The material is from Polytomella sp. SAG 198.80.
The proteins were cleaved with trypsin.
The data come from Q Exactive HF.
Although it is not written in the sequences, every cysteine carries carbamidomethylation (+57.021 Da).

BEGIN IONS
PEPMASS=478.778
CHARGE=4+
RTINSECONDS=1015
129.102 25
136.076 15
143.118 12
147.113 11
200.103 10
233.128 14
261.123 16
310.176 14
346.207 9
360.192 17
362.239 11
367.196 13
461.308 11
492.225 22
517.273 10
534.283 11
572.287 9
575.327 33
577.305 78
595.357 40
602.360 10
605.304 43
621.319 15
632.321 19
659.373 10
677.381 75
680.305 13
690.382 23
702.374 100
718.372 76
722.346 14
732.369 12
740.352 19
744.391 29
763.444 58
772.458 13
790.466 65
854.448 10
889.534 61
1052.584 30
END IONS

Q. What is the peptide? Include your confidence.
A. AQVKPAPAPYVLTDVSKK, very high

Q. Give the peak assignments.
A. [(129.102, "y1-H2O"), (136.076, "Imm-Y"), (147.113, "y1"), (200.103, "b2"), (233.128, "int(PY-CO)"), (261.123, "int(PY)"), (360.192, "int(PYV)"), (362.239, "y3"), (461.308, "y4"), (575.327, "y10(2+)"), (595.357, "b6"), (659.373, "y12(2+)"), (677.381, "y6"), (763.444, "b8"), (772.458, "y7-H2O"), (790.466, "y7"), (889.534, "y8")]

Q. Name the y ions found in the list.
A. y1, y3, y4, y6, y7, y8, y10 and y12.

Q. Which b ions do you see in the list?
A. b2, b6 and b8.

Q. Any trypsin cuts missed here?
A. Count: 1. Location: after K17.

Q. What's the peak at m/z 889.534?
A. Ion: y8. m/z: 889.534. Corresponds to the last 8 residues (VLTDVSKK), charge 1+.